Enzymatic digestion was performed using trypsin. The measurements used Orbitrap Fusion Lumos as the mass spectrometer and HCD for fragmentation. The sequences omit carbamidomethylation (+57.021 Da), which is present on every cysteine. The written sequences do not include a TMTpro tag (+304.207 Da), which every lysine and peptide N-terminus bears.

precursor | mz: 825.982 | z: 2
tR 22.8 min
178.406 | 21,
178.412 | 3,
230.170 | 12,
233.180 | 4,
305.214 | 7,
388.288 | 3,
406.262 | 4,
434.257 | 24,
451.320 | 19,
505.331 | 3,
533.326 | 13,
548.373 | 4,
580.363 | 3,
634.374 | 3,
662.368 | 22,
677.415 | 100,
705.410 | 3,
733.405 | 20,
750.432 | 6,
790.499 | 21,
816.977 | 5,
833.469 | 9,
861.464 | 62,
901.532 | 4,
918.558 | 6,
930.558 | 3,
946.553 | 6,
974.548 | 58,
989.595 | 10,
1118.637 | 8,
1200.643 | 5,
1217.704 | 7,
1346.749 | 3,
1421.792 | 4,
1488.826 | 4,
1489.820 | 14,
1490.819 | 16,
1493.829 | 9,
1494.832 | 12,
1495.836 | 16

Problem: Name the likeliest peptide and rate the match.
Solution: EVEAQLPEK
Estimated probability: 99%

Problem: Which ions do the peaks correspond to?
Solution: {"305.214": "tag ion", "406.262": "a1", "434.257": "b1", "451.320": "y1", "505.331": "a2", "533.326": "b2", "580.363": "y2", "634.374": "a3", "662.368": "b3", "677.415": "y3", "705.410": "a4", "733.405": "b4", "790.499": "y4", "816.977": "p-H2O^2", "833.469": "a5", "861.464": "b5", "901.532": "y5-NH3", "918.558": "y5", "946.553": "a6", "974.548": "b6", "989.595": "y6", "1118.637": "y7", "1200.643": "b8", "1217.704": "y8"}

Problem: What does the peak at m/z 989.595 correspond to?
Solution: m/z 989.595 = y6; the last 6 residues (AQLPEK), charge 1+.